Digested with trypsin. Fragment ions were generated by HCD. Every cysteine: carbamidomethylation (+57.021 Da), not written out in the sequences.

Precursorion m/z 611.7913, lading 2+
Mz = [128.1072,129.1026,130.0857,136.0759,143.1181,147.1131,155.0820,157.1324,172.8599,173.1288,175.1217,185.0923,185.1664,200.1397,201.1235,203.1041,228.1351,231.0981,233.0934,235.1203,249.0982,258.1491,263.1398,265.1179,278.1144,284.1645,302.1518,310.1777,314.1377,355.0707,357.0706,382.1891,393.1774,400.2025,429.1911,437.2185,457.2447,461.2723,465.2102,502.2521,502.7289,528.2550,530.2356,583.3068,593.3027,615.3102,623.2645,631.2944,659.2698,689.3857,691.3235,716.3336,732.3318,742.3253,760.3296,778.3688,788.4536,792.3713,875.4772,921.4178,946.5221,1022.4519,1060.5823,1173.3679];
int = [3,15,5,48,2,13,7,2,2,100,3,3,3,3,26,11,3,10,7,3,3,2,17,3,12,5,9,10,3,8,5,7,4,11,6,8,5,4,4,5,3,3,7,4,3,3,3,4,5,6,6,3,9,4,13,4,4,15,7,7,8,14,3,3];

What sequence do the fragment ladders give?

The precursor's neutral mass is 1221.568 Da, given m/z 611.7913 and charge 2+.

Here is the y series, read from the C-terminus and starting from water plus a proton (19.018):
y2 263.1398: +244.1220 = possibly F + P, or L/I + M (order not shown)
y3 400.2025: +137.0627 = H
y4 528.2550: +128.0525 = Q
y5 691.3235: +163.0685 = Y
y6 792.3713: +101.0478 = T
y7 921.4178: +129.0465 = E
y8 1022.4519: +101.0341 = T
Spacing between the final y ion and MH+: 200.12 = possibly L/I + S, or T + V (order not shown)

Combined: <200.12>TETYQH<244.1220>. These steps give only the mass of each gap.

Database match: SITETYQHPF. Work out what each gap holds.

200.12: SI, 200.116 by calculation
244.1220: PF, 244.121 by calculation
The whole peptide comes to 1221.567 Da, against 1221.568 measured.

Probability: 99%
Matched peaks:
mz,ion
263.1398,y2+
400.2025,y3+
528.2550,y4+
691.3235,y5+
792.3713,y6+
921.4178,y7+
1022.4519,y8+
201.1235,b2+
382.1891,y3-H2O+
502.7289,y8-H2O++
284.1645,b3-H2O+
173.1288,a2+
203.1041,internal TE-CO
231.0981,internal TE
235.1203,internal HP
265.1179,internal TY
393.1774,internal TYQ
429.1911,internal YQH
530.2356,internal TYQH
136.0759,imm. Y